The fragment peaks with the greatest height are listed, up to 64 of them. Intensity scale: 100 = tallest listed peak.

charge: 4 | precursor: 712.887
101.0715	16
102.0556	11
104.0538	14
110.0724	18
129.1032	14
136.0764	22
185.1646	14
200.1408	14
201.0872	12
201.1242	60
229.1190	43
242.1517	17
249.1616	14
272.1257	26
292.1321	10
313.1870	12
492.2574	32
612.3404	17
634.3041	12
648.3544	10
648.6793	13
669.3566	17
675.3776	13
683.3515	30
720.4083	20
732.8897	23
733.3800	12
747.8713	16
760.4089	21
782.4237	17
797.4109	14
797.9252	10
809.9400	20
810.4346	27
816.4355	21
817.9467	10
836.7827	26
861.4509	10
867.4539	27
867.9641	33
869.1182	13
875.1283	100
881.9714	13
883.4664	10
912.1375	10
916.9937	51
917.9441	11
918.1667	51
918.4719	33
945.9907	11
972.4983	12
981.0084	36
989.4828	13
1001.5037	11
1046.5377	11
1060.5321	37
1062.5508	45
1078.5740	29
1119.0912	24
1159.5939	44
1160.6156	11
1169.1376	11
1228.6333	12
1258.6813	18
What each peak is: 101.0715: Q immonium, 102.0556: a1, 110.0724: H immonium, 136.0764: Y immonium, 201.0872: b2, 272.1257: b3, 313.1870: ALQ internal, 612.3404: b6, 760.4089: y13^2, 809.9400: y14^2, 810.4346: y14^2 iso1, 867.4539: y15^2, 883.4664: y23^3, 916.9937: y16^2, 972.4983: y17-NH3^2, 981.0084: y17^2, 1062.5508: y18^2, 1078.5740: y9, 1119.0912: y19^2
Likeliest peptide: EAALQVLYQVDVARVDPEEALNHLR
Match probability: 0.90
Competing matches: none close
PTMs: none
Molecular formula: C125H202N36O40
Theoretical neutral mass: 2847.4879 Da
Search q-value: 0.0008
From protein: Transcription antitermination protein NusB (nusB, A0A1M6I593)
Position in protein: 8-32
Neutral mass: 2847.519 Da
Residues whose order the peaks leave open: E1-A2, L4-V6, A13-D16, P17-R25

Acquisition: Sample source (organism): Desulfofundulus sp. TPOSR. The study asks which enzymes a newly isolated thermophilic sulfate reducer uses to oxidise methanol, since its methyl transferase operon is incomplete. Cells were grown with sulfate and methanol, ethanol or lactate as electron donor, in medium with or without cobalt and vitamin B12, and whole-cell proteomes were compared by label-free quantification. Conditions of this sample: strain: TPOSR (DSM 110707); genome: GCF_011393055.1; material: cells; treatment: lactate (20 mM) as electron donor; time: mid-exponential phase. Protease: trypsin. How were the spectra acquired? On Orbitrap Exploris 480, using HCD.